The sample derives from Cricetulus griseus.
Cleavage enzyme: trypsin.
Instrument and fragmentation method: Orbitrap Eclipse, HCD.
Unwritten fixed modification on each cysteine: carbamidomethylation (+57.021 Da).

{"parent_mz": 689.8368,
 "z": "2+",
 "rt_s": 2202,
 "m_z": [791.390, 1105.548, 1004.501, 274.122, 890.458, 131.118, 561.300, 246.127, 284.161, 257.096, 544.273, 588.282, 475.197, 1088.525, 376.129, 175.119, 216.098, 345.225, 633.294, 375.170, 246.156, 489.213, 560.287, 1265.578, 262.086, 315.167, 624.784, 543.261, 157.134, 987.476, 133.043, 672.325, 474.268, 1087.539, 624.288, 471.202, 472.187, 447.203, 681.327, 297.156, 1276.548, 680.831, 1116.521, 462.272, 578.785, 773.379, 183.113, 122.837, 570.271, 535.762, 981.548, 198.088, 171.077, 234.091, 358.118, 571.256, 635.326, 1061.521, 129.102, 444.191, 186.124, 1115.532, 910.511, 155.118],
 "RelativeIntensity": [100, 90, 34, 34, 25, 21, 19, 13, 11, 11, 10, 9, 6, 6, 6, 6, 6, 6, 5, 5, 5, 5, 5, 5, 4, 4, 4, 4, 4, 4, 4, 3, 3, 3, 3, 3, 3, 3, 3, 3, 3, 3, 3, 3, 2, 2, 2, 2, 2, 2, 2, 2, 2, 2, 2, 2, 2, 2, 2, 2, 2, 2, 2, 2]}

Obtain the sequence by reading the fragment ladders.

The 2+ precursor ion, m/z 689.8368, has neutral mass 1377.659 Da.

y series | from C-terminus | start H2O + H+ (19.018):
y1 175.119: +156.101 = R
y2 246.156: +71.037 = A
y3 345.225: +99.069 = V
y4 474.268: +129.043 = E
y5 561.300: +87.032 = S
y7 791.390: +230.090 = a gap that may be E + T, or M + V (this step gives no order)
y8 890.458: +99.068 = V
y9 1004.501: +114.043 = N
y10 1105.548: +101.047 = T
y11 1265.578: +160.030 = C(+57.02)
From the last y ion to the intact peptide (MH+): 113.09 = L/I

Stepping through the b ions from the N-terminus, beginning from a proton (1.007):
b2 274.122: +273.115 = a gap that may be C(+57.02) + L/I, or S + W (this step gives no order)
b3 375.170: +101.048 = T
b4 489.213: +114.043 = N
b5 588.282: +99.069 = V

So far the sequence reads LCTNV[230.090]SEVAR, with masses in place of the unread parts. Any L could be I.

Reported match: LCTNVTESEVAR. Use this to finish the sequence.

Gap 230.090 -> TE (230.090)
Peptide mass: 1377.656 Da (calculated).

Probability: 99%
Marked peaks: C(cam) immonium = 133.043, y1 = 175.119, int. TN-H2O = 198.088, int. TN = 216.098, int. CT-CO = 234.091, a2 = 246.127, y2 = 246.156, int. CT = 262.086, b2 = 274.122, int. TNV-H2O = 297.156, int. TNV = 315.167, y3 = 345.225, int. CTN-H2O = 358.118, b3 = 375.170, int. CTN = 376.129, b4-H2O = 471.202, b4-NH3 = 472.187, y4 = 474.268, int. CTNV = 475.197, b4 = 489.213, y5-NH3 = 544.273, a5 = 560.287, y5 = 561.300, b5-H2O = 570.271, b5-NH3 = 571.256, b5 = 588.282, y11-H2O++ = 624.288, y11-NH3++ = 624.784, y11++ = 633.294, parent-H2O++ = 680.831, parent-NH3++ = 681.327, y7-H2O = 773.379, y7 = 791.390, y8 = 890.458, y9-NH3 = 987.476, y9 = 1004.501, y10-H2O = 1087.539, y10-NH3 = 1088.525, y10 = 1105.548, y11 = 1265.578